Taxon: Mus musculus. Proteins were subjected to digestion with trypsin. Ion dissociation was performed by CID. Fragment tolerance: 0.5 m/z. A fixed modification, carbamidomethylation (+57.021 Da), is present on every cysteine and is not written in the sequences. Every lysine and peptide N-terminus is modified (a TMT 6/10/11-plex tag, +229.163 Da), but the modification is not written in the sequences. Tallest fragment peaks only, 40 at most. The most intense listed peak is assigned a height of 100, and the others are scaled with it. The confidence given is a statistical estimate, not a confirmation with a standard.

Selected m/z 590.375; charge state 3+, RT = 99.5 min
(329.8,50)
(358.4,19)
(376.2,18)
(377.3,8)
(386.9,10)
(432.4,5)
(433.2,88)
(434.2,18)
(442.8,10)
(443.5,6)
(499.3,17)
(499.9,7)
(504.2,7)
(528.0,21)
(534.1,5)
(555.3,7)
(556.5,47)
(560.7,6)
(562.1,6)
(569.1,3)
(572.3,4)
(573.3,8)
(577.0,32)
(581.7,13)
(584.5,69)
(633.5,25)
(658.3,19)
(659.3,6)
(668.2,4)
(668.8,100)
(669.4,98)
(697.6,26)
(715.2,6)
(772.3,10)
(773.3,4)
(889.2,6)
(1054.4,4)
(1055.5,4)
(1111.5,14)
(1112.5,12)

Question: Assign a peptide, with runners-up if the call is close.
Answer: PLVVFVLGGPGAGK
Probability: 0.99

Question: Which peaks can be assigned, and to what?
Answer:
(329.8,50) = y5++
(358.4,19) = y6++
(376.2,18) = y1
(377.3,8) = none
(386.9,10) = y7++
(432.4,5) = none
(433.2,88) = y2
(434.2,18) = y2 isotope
(442.8,10) = none
(443.5,6) = y8++
(499.3,17) = b7++
(499.9,7) = none
(504.2,7) = y3
(528.0,21) = b8++
(534.1,5) = none
(555.3,7) = none
(556.5,47) = b9++
(560.7,6) = none
(562.1,6) = none
(569.1,3) = none
(572.3,4) = none
(573.3,8) = none
(577.0,32) = none
(581.7,13) = none
(584.5,69) = parent-H2O+++
(633.5,25) = b11++
(658.3,19) = y5
(659.3,6) = y5 isotope
(668.2,4) = none
(668.8,100) = b12++
(669.4,98) = none
(697.6,26) = b13++
(715.2,6) = y6
(772.3,10) = y7
(773.3,4) = y7 isotope
(889.2,6) = none
(1054.4,4) = b8
(1055.5,4) = none
(1111.5,14) = b9
(1112.5,12) = b9 isotope

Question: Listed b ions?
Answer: b7, b8, b9, b11, b12 and b13.

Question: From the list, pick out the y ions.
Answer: y1, y2, y3, y5, y6, y7 and y8.